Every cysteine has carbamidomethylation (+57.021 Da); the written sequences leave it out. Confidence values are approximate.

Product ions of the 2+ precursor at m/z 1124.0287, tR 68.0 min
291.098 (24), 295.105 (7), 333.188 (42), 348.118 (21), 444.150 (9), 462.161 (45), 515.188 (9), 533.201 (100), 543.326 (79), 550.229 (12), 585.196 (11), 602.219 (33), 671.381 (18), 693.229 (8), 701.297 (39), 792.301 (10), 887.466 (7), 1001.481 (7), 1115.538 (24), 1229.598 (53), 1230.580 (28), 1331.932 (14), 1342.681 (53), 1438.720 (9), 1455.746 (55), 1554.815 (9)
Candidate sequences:
  [Formyl]-FDGNACVILNNNSEQPIGTR, 90%
Mass error: +1.9 ppm
Bonds covered: 14 of 19
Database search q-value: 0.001
Stretches of unproven order: F1-D2, S13-E14, P16-I17, G18-R20
Marked peaks: 291.098 is b2+; 333.188 is y3+; 348.118 is b3+; 444.150 is b4-H2O+; 462.161 is b4+; 515.188 is b5-H2O+; 533.201 is b5+; 543.326 is y5+; 671.381 is y6+; 693.229 is b6+; 792.301 is b7+; 887.466 is y8+; 1001.481 is y9+; 1115.538 is y10+; 1229.598 is y11+; 1342.681 is y12+; 1438.720 is y13-NH3+; 1455.746 is y13+; 1554.815 is y14+

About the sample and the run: Protease for the digest: trypsin. Fragmentation | HCD.